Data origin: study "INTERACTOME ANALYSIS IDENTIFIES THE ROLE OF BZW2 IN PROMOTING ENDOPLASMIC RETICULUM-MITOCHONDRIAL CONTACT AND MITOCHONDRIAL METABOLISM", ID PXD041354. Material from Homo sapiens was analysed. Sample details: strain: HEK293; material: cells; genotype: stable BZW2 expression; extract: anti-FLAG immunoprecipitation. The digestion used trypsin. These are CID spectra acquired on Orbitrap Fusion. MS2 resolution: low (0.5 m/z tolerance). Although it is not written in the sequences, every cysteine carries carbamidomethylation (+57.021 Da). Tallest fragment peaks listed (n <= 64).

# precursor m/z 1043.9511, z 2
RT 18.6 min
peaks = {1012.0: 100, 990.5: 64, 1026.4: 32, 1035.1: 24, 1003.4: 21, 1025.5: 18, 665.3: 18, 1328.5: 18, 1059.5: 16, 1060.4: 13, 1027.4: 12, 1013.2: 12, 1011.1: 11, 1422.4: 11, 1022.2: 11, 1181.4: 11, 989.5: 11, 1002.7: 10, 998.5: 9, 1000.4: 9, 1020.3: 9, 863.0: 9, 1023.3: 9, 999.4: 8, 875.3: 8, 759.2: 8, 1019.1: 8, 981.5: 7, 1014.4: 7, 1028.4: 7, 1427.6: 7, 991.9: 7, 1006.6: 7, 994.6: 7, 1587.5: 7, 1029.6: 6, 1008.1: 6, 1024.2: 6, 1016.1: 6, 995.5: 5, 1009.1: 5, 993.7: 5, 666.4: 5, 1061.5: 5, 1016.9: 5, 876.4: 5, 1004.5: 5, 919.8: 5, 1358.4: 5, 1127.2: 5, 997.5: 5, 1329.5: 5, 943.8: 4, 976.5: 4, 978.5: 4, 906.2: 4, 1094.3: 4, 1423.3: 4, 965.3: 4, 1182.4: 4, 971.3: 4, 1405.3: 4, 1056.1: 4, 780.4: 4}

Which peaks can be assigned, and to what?
y5	665.3
y6	780.4
y9	1094.3
y10	1181.4
y11	1328.5
y12	1427.6
y14(2+)	863.0
y15(2+)	919.8
b6	759.2
b7	906.2
b12	1422.4
b12-NH3	1405.3
precursor-H2O(2+)	1035.1
y5 13C	666.4
y10 13C	1182.4
y11 13C	1329.5
b12 13C	1423.3

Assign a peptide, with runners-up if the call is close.
M[Oxidation]TNHCVFSANEDHETIR[Label:13C(6)15N(4)], high, 99%

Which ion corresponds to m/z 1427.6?
The peak at m/z 1427.6 is the ion y12, which here means the last 12 residues (VFSANEDHETIR), charge 1+.

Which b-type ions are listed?
b6, b7 and b12.

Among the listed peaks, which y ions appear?
y5, y6, y9, y10, y11, y12, y14 and y15.

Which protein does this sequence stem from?
eIF5-mimic protein 1 (BZW2, Q9Y6E2), residues 93 to 109.